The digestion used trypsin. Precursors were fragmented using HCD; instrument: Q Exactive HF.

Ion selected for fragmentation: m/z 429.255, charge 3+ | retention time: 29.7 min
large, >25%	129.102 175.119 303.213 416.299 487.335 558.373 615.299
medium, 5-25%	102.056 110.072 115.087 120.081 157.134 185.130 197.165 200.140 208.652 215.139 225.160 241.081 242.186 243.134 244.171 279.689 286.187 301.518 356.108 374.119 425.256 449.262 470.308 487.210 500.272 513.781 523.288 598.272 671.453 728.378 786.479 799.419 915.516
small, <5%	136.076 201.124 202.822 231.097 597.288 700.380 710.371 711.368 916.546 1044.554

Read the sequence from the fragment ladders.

The precursor ion (m/z 429.255, charge 3+) has a neutral mass of 1284.743 Da.

y series, reading in from the C-terminus, initial value water plus a proton (19.018):
y1 175.119: +156.101 = R
y2 303.213: +128.094 = K
y3 416.299: +113.086 = L/I
y4 487.335: +71.036 = A
y5 558.373: +71.038 = A
y6 671.453: +113.080 = L/I
y7 786.479: +115.026 = D
y8 915.516: +129.037 = E
y9 1044.554: +129.038 = E
Last y -> MH+ (whole peptide): 241.20 = maybe K + L/I; order not shown

The b series goes from the N-terminus, and its starting value is a proton (1.007):
b2 242.186: +241.179 = maybe K + L/I; order not shown
b4 500.272: +258.086 = a gap consistent with E + E
b5 615.299: +115.027 = D
b6 728.378: +113.079 = L/I
b7 799.419: +71.041 = A

Reading, N- to C-terminus: {241.179}EEDLAALKR (unresolved stretches are given as masses). Each L may be isoleucine.

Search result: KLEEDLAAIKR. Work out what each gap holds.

241.179 = KL (calculated 241.179)
Total: 1284.740 Da calculated, 1284.743 Da from the precursor.

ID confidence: almost certain
Annotation: y4 487.335, y5 558.373, y1 175.119, y3 416.299, b5 615.299, y2 303.213, b5-NH3 598.272, internal LE-CO 215.139, y8 915.516, y4++ 244.171, y7 786.479, b6 728.378, y3++ 208.652, internal LA-CO 157.134, y5++ 279.689, y6 671.453, y2-NH3 286.187, internal LE 243.134, y9-H2O++ 513.781, b7 799.419, y4-NH3 470.308, b2 242.186, immonium E 102.056, internal EED-H2O 356.108, y8-H2O++ 449.262, internal EED 374.119, b4 500.272, b2-NH3 225.160, internal LA 185.130, y3-NH3++ 200.140, b5-H2O 597.288, b6-NH3 711.368, b6-H2O 710.371, y9 1044.554